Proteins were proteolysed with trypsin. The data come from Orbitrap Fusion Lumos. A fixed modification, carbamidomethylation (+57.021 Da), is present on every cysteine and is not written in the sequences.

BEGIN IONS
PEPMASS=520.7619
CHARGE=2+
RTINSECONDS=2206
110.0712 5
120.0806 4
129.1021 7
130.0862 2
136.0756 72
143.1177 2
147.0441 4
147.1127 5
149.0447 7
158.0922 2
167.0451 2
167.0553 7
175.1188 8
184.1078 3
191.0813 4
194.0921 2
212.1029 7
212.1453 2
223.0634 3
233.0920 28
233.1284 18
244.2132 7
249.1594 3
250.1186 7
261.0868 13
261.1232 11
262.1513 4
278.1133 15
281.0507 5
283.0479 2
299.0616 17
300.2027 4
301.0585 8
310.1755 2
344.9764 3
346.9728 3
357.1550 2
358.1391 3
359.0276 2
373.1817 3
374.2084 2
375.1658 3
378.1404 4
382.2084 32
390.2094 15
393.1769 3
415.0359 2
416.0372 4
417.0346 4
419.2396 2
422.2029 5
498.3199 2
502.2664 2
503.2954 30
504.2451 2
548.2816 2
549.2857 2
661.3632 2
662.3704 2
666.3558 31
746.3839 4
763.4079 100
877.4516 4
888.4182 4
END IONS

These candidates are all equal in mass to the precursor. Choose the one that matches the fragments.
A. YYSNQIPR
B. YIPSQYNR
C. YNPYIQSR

Select C (YNPYIQSR). b and y ion matches: 2 for A, 3 for B and 10 for C.

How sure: almost certain, 99%
Fragment assignments:
136.0756  Y immonium
158.0922  y1-17
175.1188  y1
184.1078  int NP-28
212.1029  int NP
233.1284  int PY-28
250.1186  a2
261.0868  b2-17
261.1232  int PY
262.1513  y2
278.1133  b2
357.1550  b3-18
358.1391  b3-17
373.1817  y3-17
374.2084  int PYI
375.1658  b3
382.2084  y6^2
390.2094  y3
502.2664  int PYIQ
503.2954  y4
666.3558  y5
746.3839  y6-17
763.4079  y6
877.4516  y7